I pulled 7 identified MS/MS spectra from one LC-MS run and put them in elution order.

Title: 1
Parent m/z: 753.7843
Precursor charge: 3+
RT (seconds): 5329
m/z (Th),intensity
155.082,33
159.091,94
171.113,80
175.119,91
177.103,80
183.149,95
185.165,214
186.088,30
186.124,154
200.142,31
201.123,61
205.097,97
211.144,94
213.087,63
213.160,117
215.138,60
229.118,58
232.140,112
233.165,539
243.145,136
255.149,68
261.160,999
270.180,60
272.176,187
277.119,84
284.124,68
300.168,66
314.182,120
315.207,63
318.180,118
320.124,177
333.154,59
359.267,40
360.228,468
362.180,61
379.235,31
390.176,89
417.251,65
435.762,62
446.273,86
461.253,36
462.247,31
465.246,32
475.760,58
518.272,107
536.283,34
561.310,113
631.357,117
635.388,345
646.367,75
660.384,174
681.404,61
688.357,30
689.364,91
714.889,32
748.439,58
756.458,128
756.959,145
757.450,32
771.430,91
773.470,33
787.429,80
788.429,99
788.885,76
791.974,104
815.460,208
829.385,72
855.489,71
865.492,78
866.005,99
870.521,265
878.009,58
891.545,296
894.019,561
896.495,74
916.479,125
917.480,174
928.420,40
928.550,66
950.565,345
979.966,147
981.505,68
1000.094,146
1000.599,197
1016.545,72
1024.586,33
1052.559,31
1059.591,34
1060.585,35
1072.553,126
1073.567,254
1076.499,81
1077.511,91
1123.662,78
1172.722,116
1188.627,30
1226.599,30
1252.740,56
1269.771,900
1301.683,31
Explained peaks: int IG = 171.11, int GF-CO = 177.10, int LP-CO = 183.15, int LV-CO = 185.17, int AGG = 186.09, int GK = 186.12, int GF = 205.10, int LP = 211.14, int LV = 213.16, a2 = 233.17, b2-H2O = 243.15, b2 = 261.16, int VIG = 270.18, int AGGK = 314.18, int IGF = 318.18, int GFAG = 333.15, y3 = 359.27, b3 = 360.23, int PPAL = 379.24, int VIGF = 417.25, y8²⁺ = 446.27, int PLNH = 462.25, y12²⁺ = 635.39, int PLNHAL = 646.37, y6 = 681.40, b7 = 748.44, y15²⁺ = 756.46, y15²⁺+i = 756.96, y16²⁺ = 791.97, y8 = 891.55, y18²⁺ = 894.02, y19²⁺ = 950.57, y20²⁺ = 1000.09, y20²⁺+i = 1000.60, y11 = 1172.72, y12-NH3 = 1252.74, y12 = 1269.77
Putative IDs:
1. FLVIGFAGGKPPALPLNHALVK	99%
Modified residues: none
Explained intensity: 58%
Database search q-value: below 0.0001

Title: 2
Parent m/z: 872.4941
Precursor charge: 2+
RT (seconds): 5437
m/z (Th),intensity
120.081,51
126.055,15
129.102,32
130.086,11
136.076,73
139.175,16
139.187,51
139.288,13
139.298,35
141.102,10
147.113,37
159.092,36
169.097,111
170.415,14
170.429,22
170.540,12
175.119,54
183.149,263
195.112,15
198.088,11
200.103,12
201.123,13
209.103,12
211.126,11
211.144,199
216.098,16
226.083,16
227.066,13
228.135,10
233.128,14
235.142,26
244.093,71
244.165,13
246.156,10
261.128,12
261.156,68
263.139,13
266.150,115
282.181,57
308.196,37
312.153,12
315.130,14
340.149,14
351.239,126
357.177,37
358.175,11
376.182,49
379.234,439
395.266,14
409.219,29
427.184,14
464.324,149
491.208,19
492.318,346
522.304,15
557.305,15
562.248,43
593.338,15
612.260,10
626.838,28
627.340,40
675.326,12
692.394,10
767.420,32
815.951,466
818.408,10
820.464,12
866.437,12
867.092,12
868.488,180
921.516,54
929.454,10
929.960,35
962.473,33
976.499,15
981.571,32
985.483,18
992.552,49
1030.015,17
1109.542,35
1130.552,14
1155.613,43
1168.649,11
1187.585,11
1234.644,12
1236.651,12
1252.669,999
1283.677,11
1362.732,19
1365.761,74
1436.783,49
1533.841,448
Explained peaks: Imm-F = 120.08, Imm-Y = 136.08, int PA-CO = 141.10, int PA = 169.10, y1 = 175.12, a2 = 183.15, int PP = 195.11, b2 = 211.14, int QV = 228.14, int PPA = 266.15, int PAL = 282.18, b3 = 308.20, a4 = 351.24, b4 = 379.23, y3 = 409.22, a5 = 464.32, b5 = 492.32, y4 = 522.30, y5 = 593.34, y11²⁺ = 626.84, y11²⁺+i = 627.34, y14²⁺ = 767.42, y15²⁺ = 815.95, y7 = 820.46, y8 = 921.52, y9 = 992.55, y10 = 1155.61, y11 = 1252.67, y12 = 1365.76, y13 = 1436.78, y14 = 1533.84
Putative IDs:
1. LPPALPYATQVAIFSR	99%
Modified residues: none
Explained intensity: 76%
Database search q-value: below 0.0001

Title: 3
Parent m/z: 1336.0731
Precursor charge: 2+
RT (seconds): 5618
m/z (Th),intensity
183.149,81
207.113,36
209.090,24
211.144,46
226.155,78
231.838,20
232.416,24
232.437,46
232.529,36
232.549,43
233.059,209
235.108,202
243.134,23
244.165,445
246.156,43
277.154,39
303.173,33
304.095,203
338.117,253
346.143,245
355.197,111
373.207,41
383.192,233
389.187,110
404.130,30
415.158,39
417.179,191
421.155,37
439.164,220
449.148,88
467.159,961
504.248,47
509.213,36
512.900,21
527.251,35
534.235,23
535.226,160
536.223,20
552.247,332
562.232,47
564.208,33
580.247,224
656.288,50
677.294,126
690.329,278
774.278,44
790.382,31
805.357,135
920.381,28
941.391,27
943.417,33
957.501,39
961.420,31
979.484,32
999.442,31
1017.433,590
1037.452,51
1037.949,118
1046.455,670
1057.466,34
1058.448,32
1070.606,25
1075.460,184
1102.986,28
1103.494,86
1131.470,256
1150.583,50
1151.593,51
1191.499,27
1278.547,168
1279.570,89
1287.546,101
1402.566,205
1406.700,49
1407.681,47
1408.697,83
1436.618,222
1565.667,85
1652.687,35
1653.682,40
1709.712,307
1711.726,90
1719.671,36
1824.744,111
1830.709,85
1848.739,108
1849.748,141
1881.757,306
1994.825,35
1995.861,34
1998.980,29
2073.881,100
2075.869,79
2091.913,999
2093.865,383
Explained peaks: int IP-CO = 183.15, a2 = 207.11, int IP = 211.14, y2-H2O = 226.16, int CE = 233.06, b2 = 235.11, int EI = 243.13, y2 = 244.17, int ACE = 304.10, b3 = 338.12, int CEI = 346.14, y3-H2O = 355.20, y3 = 373.21, int PLGD = 383.19, int ACEI = 417.18, a4 = 439.16, b4-H2O = 449.15, b4 = 467.16, y4 = 504.25, a5 = 552.25, b5-H2O = 562.23, b5 = 580.25, b6 = 677.29, y5 = 690.33, int PDDWME = 774.28, b7 = 790.38, y6 = 805.36, y7 = 920.38, y17²⁺ = 941.39, y8 = 1017.43, y19-H2O²⁺ = 1037.45, y19-NH3²⁺ = 1037.95, y19²⁺ = 1046.46, y20²⁺ = 1102.99, y9 = 1131.47, y10 = 1278.55, y12 = 1436.62, y13 = 1565.67, y14 = 1652.69, y14+i = 1653.68, y15 = 1709.71, y16 = 1824.74, b18-NH3 = 1849.75, y17 = 1881.76, y18 = 1994.83, y19-H2O = 2073.88, y19 = 2091.91
Putative IDs:
1. YACEIPLGDGSEGTFNPDDWMEPK	90%

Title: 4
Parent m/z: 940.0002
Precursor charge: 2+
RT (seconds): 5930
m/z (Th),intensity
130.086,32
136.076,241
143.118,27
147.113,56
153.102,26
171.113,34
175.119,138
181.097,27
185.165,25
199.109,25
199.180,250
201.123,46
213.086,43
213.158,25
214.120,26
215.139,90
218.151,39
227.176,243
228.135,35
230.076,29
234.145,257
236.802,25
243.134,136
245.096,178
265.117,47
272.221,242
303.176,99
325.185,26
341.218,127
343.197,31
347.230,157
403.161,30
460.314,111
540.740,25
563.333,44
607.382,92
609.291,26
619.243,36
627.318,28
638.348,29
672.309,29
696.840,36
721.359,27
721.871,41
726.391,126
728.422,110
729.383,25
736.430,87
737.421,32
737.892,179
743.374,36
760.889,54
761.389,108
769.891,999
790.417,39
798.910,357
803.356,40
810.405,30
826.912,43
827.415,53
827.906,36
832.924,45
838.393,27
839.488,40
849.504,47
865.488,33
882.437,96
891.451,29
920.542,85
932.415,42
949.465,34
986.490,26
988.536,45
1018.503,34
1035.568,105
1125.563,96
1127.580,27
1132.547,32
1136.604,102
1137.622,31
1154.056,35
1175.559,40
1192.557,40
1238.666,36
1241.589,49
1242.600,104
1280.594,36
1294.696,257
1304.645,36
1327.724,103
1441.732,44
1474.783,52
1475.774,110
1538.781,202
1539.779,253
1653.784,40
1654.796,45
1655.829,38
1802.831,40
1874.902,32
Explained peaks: y1-NH3 = 130.09, y1 = 147.11, a2 = 199.18, int IS = 201.12, int IE-CO = 215.14, b2 = 227.18, int LN = 228.14, y2 = 234.15, int IE = 243.13, int PM(ox) = 245.10, int LNP = 325.19, b3 = 341.22, y3 = 347.23, int PM(ox)GT = 403.16, y4 = 460.31, y5 = 607.38, int PM(ox)GTTD = 619.24, y13²⁺ = 721.36, y6 = 736.43, y14-CH4SO²⁺ = 737.89, b7 = 743.37, y14-H2O²⁺ = 760.89, y14-NH3²⁺ = 761.39, y14²⁺ = 769.89, y15²⁺ = 826.91, y15²⁺+i = 827.42, y7 = 849.50, y8 = 920.54, y9 = 1035.57, b11-H2O = 1125.56, y10 = 1136.60, y12 = 1294.70, y13 = 1441.73, y14-CH4SO = 1474.78, y14 = 1538.78, y14+i = 1539.78
Putative IDs:
1. ILNPM(ox)GTTDAIEFLISK	99%
Modified residues: oxidation on M5
Explained intensity: 57%
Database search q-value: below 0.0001

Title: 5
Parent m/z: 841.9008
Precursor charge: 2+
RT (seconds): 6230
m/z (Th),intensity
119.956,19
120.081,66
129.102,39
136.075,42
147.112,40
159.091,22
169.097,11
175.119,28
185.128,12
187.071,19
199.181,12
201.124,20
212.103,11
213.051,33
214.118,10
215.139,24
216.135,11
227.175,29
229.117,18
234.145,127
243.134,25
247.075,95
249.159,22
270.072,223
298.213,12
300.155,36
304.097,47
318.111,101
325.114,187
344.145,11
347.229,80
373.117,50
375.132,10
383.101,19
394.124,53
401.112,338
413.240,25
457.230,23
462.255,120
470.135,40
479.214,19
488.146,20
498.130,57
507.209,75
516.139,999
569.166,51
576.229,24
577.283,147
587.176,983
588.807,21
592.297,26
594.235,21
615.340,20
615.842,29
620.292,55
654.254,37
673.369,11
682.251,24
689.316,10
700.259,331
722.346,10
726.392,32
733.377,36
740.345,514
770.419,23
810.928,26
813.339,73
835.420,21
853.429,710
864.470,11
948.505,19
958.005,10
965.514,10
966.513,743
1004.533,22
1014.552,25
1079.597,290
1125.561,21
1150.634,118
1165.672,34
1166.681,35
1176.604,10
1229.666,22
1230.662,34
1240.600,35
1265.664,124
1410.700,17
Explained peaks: y1-H2O = 129.10, Imm-Y = 136.08, y1 = 147.11, int AL = 185.13, int DA = 187.07, int LI-CO = 199.18, int LS = 201.12, b2-NH3 = 213.05, y2-H2O = 216.14, int LI = 227.18, int DL = 229.12, y2 = 234.15, int MD = 247.08, b3-NH3 = 270.07, int ALI = 298.21, int DAL = 300.16, int GMD = 304.10, int MDA = 318.11, int DDL = 344.15, y3 = 347.23, int GMDA = 375.13, int YDD = 394.12, b4-NH3 = 401.11, int DALI = 413.24, y4 = 462.26, int IYDD = 507.21, b5-NH3 = 516.14, y5 = 577.28, b6-NH3 = 587.18, b7-NH3 = 700.26, y6 = 740.35, b8-NH3 = 813.34, y7-H2O = 835.42, y7 = 853.43, y8-H2O = 948.51, y8 = 966.51, y9 = 1079.60, y10 = 1150.63, y11 = 1265.66
Putative IDs:
1. DNGMDALIIYDDLSK	95%
Modified residues: none
Explained intensity: 83%
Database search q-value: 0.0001

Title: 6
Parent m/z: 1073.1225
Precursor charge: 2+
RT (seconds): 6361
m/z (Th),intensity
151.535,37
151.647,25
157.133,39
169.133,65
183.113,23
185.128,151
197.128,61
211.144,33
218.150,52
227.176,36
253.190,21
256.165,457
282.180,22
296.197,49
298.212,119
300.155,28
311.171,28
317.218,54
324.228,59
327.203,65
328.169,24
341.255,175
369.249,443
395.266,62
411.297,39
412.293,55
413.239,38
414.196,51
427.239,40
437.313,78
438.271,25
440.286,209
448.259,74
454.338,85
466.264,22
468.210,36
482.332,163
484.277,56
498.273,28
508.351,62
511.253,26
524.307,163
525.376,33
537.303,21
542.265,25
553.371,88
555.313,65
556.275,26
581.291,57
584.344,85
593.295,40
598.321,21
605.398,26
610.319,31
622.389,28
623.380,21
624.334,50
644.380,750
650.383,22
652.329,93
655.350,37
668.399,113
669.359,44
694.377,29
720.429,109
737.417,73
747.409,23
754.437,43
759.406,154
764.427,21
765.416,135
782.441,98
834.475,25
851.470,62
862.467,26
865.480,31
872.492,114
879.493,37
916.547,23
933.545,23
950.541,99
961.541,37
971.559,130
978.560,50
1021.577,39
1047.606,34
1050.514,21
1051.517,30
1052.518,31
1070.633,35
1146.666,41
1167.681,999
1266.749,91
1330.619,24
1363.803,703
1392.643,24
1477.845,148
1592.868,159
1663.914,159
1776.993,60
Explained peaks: a2 = 157.13, int PV-CO = 169.13, b2 = 185.13, int PV = 197.13, y2 = 218.15, int LL = 227.18, b3 = 256.17, int VPV = 296.20, int ALL = 298.21, int LAD = 300.16, int NPV = 311.17, y3 = 317.22, int PVM = 328.17, a4 = 341.26, b4 = 369.25, int VPVV = 395.27, int LLAD = 413.24, int LADN = 414.20, int PVMV = 427.24, y4 = 448.26, a5 = 454.34, b5 = 482.33, int PVMVA = 498.27, int PVVLD = 524.31, a6 = 525.38, b6 = 553.37, y11²⁺ = 584.34, int PVPVVL = 605.40, y6 = 644.38, b7-H2O = 650.38, b7 = 668.40, y7 = 759.41, b8-H2O = 764.43, b8-NH3 = 765.42, b8 = 782.44, b9-NH3 = 862.47, y8 = 872.49, b9 = 879.49, b10-NH3 = 961.54, y9 = 971.56, b10 = 978.56, y10 = 1070.63, y11 = 1167.68, y12 = 1266.75, y13 = 1363.80, y14 = 1477.85, y15 = 1592.87, y16 = 1663.91, y17 = 1776.99
Putative IDs:
1. LAALLADNPVPVVLDPVMVAK	99%
Modified residues: none
Explained intensity: 75%
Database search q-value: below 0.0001

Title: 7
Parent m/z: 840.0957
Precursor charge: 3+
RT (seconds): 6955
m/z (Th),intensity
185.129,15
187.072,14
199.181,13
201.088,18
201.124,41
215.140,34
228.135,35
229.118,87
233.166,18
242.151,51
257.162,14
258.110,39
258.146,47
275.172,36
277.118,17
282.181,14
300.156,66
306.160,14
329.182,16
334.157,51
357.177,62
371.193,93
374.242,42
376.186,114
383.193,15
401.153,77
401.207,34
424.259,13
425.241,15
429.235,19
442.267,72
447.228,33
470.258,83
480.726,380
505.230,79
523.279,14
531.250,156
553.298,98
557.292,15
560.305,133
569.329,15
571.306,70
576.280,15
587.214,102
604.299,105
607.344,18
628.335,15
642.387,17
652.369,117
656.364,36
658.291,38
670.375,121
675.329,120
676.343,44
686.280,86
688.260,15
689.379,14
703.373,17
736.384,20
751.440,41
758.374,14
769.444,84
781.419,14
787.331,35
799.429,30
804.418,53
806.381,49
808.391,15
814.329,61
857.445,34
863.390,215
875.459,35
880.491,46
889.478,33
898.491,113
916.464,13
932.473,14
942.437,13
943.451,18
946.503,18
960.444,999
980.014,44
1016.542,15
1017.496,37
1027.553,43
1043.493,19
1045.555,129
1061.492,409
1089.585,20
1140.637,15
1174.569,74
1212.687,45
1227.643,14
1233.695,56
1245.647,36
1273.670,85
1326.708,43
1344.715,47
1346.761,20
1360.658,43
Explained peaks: int AI = 185.13, int DA = 187.07, int AE = 201.09, int VT = 201.12, int IT = 215.14, int VQ = 228.14, int EV = 229.12, b3 = 242.15, y2-H2O = 257.16, int GAE = 258.11, y2-NH3 = 258.15, y2 = 275.17, int EF = 277.12, int AEV = 300.16, int EVQ = 357.18, b4 = 371.19, y3 = 374.24, int VEF = 376.19, int EVTV = 429.24, a5 = 442.27, b5 = 470.26, y9²⁺ = 480.73, int EFLD = 505.23, y10²⁺ = 531.25, b6-H2O = 553.30, y5 = 560.31, b6 = 571.31, int PGMDGE = 587.21, a7 = 642.39, b7-H2O = 652.37, b7 = 670.38, y6 = 675.33, b8-H2O = 751.44, b8 = 769.44, y7 = 806.38, y8 = 863.39, b9-H2O = 880.49, b9 = 898.49, y9-H2O = 942.44, y9 = 960.44, b10-H2O = 1027.55, y10-H2O = 1043.49, b10 = 1045.56, y10 = 1061.49, b11-H2O = 1140.64, y11 = 1174.57, b12 = 1273.67, b13-H2O = 1326.71, b13 = 1344.72, y13 = 1360.66
Putative IDs:
1. LGAEVTVVEFLDAITPGMDGEVQK	99%
Modified residues: none
Explained intensity: 77%
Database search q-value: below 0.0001

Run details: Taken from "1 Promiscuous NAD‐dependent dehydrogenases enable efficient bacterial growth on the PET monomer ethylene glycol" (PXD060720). In terms of species, the sample is from Paracoccus denitrificans SD1. Sample details: material: cells. The digest was prepared with trypsin. Which instrument and fragmentation? Orbitrap Exploris 480 and HCD.